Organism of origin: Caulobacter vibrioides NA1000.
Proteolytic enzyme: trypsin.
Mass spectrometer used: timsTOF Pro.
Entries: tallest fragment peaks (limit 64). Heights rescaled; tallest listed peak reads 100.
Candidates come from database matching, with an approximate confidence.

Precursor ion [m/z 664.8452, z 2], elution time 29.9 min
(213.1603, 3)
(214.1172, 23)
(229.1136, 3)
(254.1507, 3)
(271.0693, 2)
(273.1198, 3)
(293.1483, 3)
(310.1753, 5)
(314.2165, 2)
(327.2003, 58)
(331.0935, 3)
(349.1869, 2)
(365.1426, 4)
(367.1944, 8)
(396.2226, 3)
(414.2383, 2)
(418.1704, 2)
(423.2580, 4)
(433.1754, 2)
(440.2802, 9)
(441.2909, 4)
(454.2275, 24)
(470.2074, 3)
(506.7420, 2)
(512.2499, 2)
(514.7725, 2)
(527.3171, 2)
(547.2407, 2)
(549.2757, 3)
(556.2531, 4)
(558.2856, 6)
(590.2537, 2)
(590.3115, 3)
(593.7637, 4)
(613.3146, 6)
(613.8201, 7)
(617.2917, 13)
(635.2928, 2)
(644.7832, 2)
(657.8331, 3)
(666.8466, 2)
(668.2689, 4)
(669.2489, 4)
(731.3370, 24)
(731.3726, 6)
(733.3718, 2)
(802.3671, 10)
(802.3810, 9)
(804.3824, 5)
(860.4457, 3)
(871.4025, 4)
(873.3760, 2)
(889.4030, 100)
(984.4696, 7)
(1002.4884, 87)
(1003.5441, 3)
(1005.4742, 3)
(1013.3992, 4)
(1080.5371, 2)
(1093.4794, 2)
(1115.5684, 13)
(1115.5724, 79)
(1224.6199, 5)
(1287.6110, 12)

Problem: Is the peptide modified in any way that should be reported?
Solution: No, there is none to report.

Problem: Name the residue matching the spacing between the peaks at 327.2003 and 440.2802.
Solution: The gap is 113.0799, which matches leucine or isoleucine (L/I), residue mass 113.0841.

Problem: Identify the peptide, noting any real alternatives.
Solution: {"NVLLSANYSYGK": "99%"}

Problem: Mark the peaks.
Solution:
* 367.1944 = y3
* 454.2275 = y4
* 617.2917 = y5
* 731.3370 = y6
* 802.3671 = y7
* 889.4030 = y8
* 1002.4884 = y9
* 1115.5724 = y10
* 558.2856 = y10++
* 214.1172 = b2
* 327.2003 = b3
* 440.2802 = b4
* 527.3171 = b5
* 349.1869 = y3-H2O
* 871.4025 = y8-H2O
* 984.4696 = y9-H2O
* 549.2757 = y10-H2O++
* 310.1753 = b3-NH3
* 423.2580 = b4-NH3
* 213.1603 = internal VL
* 273.1198 = internal SAN
* 365.1426 = internal NYS

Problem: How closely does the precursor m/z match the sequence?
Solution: Expected m/z 664.8459; deviation -1.0 ppm.

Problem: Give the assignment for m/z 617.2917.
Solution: m/z: 617.2917 | Ion: y5 | Description: the last 5 residues (YSYGK), charge 1+